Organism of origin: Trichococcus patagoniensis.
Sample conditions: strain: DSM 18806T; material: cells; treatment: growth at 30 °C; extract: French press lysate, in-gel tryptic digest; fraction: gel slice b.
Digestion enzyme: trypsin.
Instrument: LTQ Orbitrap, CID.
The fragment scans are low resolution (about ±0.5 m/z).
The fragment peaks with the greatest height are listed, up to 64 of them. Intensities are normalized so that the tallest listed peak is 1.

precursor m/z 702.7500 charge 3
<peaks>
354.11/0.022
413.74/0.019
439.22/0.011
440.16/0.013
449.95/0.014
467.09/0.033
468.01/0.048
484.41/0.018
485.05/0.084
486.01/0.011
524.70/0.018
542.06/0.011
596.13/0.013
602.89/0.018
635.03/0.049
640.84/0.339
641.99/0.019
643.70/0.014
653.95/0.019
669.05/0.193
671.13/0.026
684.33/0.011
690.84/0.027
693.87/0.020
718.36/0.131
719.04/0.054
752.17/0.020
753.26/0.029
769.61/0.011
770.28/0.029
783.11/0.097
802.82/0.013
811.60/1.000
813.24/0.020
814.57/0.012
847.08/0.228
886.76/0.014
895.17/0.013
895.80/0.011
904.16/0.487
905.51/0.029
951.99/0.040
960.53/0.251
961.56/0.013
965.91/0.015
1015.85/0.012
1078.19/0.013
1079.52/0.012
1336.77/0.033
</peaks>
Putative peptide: SVINAGEVPATARPVLLGITK [90%]
Calculated mass: 2105.2208 Da
Error: +3.5 ppm
Backbone bonds with an ion: 7 of 20
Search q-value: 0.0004
Source protein: DNA-directed RNA polymerase subunit beta' (rpoC, A0A2T5IJC0)
Observed mass: 2105.228 Da
Order taken from the database: S1-V2, P9-K21
Ions assigned:
<peaks>
354.11/0.022 [none]
413.74/0.019 [none]
439.22/0.011 [none]
440.16/0.013 [none]
449.95/0.014 [none]
467.09/0.033 [b5-18]
468.01/0.048 [b5-17]
484.41/0.018 [none]
485.05/0.084 [b5]
486.01/0.011 [b5 M+1]
524.70/0.018 [none]
542.06/0.011 [none]
596.13/0.013 [none]
602.89/0.018 [none]
635.03/0.049 [none]
640.84/0.339 [y19^3]
641.99/0.019 [none]
643.70/0.014 [none]
653.95/0.019 [none]
669.05/0.193 [y13^2]
671.13/0.026 [b7]
684.33/0.011 [none]
690.84/0.027 [none]
693.87/0.020 [none]
718.36/0.131 [y14^2]
719.04/0.054 [none]
752.17/0.020 [none]
753.26/0.029 [b8-17]
769.61/0.011 [none]
770.28/0.029 [b8]
783.11/0.097 [y15^2]
802.82/0.013 [none]
811.60/1.000 [y16^2]
813.24/0.020 [none]
814.57/0.012 [none]
847.08/0.228 [y17^2]
886.76/0.014 [none]
895.17/0.013 [none]
895.80/0.011 [none]
904.16/0.487 [y18^2]
905.51/0.029 [none]
951.99/0.040 [none]
960.53/0.251 [y19^2]
961.56/0.013 [none]
965.91/0.015 [none]
1015.85/0.012 [none]
1078.19/0.013 [none]
1079.52/0.012 [none]
1336.77/0.033 [y13]
</peaks>